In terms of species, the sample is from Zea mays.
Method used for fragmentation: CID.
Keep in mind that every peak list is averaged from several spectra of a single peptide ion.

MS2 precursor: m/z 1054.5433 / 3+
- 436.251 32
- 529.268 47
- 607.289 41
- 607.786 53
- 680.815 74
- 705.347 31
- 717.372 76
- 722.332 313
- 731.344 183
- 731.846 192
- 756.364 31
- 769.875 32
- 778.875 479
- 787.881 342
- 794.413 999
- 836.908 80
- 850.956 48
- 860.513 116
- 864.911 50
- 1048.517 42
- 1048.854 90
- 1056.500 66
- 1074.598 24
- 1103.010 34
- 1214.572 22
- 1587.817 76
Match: RDGLSPASSDQVFTLPGPDFDVPTLLAAFK
Probability: 0.90
Could also be: none close
Modifications: none; Elemental formula: C144H221N35O45; Order not shown by the fragments: R1-S5, P6-V12, P16-G17, P18-F20, D21-V22, P23-L26, A27-K30
Explained peaks: 436.25: y(4)+, 529.27: b(5)+, 607.29: b(12)++, 607.79: b(12)++ isotope, 680.82: b(13)++, 717.37: y(13)++, 722.33: b(14)-H2O++, 731.34: b(14)++, 731.85: b(14)++ isotope, 778.88: b(15)-H2O++, 787.88: b(15)++, 794.41: y(15)++, 850.96: y(16)++, 860.51: y(8)+, 864.91: b(17)++, 1048.52: p-H2O+++, 1048.85: p-NH3+++, 1074.60: y(10)+, 1587.82: y(15)+